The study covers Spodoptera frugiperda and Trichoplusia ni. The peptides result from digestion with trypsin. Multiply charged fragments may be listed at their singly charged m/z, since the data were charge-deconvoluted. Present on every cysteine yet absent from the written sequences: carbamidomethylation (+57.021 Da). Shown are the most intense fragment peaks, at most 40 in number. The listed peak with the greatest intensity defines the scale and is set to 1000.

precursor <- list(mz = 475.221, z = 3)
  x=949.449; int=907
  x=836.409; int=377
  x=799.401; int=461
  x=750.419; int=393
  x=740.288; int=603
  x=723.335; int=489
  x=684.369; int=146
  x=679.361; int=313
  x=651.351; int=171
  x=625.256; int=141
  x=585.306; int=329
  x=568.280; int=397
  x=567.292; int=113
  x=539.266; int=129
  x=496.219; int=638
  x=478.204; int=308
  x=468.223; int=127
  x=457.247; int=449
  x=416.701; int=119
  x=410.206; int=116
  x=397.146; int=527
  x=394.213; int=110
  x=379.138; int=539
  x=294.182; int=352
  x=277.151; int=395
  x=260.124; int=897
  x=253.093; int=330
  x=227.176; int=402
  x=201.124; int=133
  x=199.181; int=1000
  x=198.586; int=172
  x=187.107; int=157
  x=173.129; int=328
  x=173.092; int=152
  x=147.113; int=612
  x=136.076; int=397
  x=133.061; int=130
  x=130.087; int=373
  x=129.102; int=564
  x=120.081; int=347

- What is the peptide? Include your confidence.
  #1 HDGSVEDVQYFK (very strong, 99%)

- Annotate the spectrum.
  b5: 496.219
y1: 147.113
b7: 740.288
y1-H2O: 129.102
b4-H2O: 379.138
b4: 397.146
y6: 799.401
y3: 457.247
imm(Y): 136.076
y4-NH3: 568.280
y1-NH3: 130.087
y2: 294.182
imm(F): 120.081
b2: 253.093
y4: 585.306
b5-H2O: 478.204
internal SV: 187.107
y5: 684.369
b6: 625.256
a5: 468.223
y4-H2O: 567.292